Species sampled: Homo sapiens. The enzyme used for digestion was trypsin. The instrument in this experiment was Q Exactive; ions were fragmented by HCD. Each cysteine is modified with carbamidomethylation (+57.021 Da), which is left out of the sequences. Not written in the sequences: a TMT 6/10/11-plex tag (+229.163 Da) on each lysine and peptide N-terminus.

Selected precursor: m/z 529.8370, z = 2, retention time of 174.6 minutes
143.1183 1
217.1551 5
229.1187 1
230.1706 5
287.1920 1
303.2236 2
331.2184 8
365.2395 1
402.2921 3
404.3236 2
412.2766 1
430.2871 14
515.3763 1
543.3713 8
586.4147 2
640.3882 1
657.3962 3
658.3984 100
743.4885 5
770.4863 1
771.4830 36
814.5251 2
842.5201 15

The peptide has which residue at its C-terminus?
Valine, V.

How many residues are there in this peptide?
Its length is 8 residues.

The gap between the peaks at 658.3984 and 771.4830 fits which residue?
Observed 113.0846, residue mass 113.0841, matched to leucine or isoleucine (L/I).

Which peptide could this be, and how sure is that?
#1 TVLDLAVV | secure

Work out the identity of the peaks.
217.1551 = y2+, 229.1187 = int. LD, 230.1706 = tag ion, 303.2236 = a1+, 331.2184 = b1+, 402.2921 = a2+, 412.2766 = b2-H2O+, 430.2871 = b2+, 515.3763 = a3+, 543.3713 = b3+, 640.3882 = b4-H2O+, 658.3984 = b4+, 743.4885 = a5+, 771.4830 = b5+, 814.5251 = a6+, 842.5201 = b6+

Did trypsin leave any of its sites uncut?
No.

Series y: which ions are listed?
y2.

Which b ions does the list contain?
b1, b2, b3, b4, b5 and b6.

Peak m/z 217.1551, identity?
m/z 217.1551 is labelled y2+, which refers to the last 2 residues (VV), charge 1+.